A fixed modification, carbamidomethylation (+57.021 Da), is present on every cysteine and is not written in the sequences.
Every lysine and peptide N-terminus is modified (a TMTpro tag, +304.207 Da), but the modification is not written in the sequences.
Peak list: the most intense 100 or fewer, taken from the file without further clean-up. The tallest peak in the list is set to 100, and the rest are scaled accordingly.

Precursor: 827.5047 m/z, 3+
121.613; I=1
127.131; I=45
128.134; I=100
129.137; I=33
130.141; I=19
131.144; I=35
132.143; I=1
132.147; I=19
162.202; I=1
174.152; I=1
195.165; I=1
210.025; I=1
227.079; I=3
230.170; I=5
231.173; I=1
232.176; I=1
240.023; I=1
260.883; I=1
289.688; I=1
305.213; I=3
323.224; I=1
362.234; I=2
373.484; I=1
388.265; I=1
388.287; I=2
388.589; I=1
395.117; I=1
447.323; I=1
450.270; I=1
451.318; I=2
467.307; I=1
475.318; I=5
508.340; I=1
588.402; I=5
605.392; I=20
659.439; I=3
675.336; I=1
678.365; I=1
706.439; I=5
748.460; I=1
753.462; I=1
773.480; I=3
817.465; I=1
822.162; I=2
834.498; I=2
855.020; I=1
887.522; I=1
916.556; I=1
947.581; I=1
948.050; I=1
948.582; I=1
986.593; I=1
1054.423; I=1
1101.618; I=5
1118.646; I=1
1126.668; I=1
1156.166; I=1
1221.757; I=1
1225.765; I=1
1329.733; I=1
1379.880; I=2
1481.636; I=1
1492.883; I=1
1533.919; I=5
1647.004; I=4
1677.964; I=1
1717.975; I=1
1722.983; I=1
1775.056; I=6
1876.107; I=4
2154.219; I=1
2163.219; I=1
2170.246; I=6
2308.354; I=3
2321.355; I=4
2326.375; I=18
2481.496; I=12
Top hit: GLLANNVDKLQTPGK
Match confidence: very strong
Modified residues: only the fixed ones | Chemical formula: C92[13C]21H193N23[15N]6O31 | Precursor mass error: -0.9 ppm | Bond coverage: 14 of 14 | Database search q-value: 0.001 | Neutral mass: 2479.492 Da | Order not shown by the fragments: none
Fragment annotation:
  128.134 tag reporter
  127.131 tag reporter
  131.144 tag reporter
  129.137 tag reporter
  605.392 y3
  130.141 tag reporter
  132.147 tag reporter
  1775.056 b11
  706.439 y4
  475.318 b2
  1101.618 b8
  1533.919 b9
  588.402 b3
  1876.107 b12
  1647.004 b10
  305.213 cleaved tag
  659.439 b4
  773.480 b5
  1379.880 y7
  451.318 y1
  834.498 y5
  362.234 b1
  948.582 y6+i
  887.522 b6
  947.581 y6
  986.593 b7
  447.323 a2
  508.340 y2
  817.465 y5-NH3
  132.143 tag reporter

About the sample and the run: Enzyme used for proteolysis: trypsin. Instrument: Orbitrap Exploris 480. Fragment peaks have been charge-reduced to 1+ wherever their charge could be determined.